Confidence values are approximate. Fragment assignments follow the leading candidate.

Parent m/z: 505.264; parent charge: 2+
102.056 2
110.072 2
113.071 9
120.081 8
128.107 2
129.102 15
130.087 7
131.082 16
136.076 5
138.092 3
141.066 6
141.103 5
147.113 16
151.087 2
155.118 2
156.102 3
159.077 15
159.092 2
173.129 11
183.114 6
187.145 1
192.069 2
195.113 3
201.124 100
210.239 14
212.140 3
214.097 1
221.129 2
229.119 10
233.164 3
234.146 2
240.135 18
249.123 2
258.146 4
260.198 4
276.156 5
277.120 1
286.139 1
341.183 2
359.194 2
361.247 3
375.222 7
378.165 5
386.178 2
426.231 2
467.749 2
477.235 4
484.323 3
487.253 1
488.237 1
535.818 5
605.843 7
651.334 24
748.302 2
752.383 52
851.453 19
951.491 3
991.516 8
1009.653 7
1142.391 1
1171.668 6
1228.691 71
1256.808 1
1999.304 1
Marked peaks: 752.383 y6, 651.334 y5, 851.453 y7, 240.135 b3-H2O, 147.113 y1, 131.082 a2, 159.077 b2, 129.102 y1-H2O, 120.081 imm F, 130.087 y1-NH3, 375.222 y3, 141.066 b2-H2O, 276.156 y2, 378.165 int TFE, 258.146 b3, 477.235 int VTFE, 426.231 y7^2, 359.194 b4, 467.749 y8-H2O^2, 341.183 b4-H2O, 102.056 imm E
Matches:
1. GTVTFEVEK, 0.99
PTMs: none; Formula: C45H72N10O16; Bond coverage: 6 of 8; Protein match: Large ribosomal subunit protein uL1 (rplA, Q06797); Organism: Bacillus subtilis; Neutral mass: 1008.513 Da; Cleavage: one end was not made by the enzyme

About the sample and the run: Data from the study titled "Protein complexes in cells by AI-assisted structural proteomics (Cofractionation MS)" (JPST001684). Species: Bacillus subtilis subsp. subtilis str. 168. Sample details: strain: 168. Protein digestion was performed with trypsin. The mass spectrometer was Q Exactive.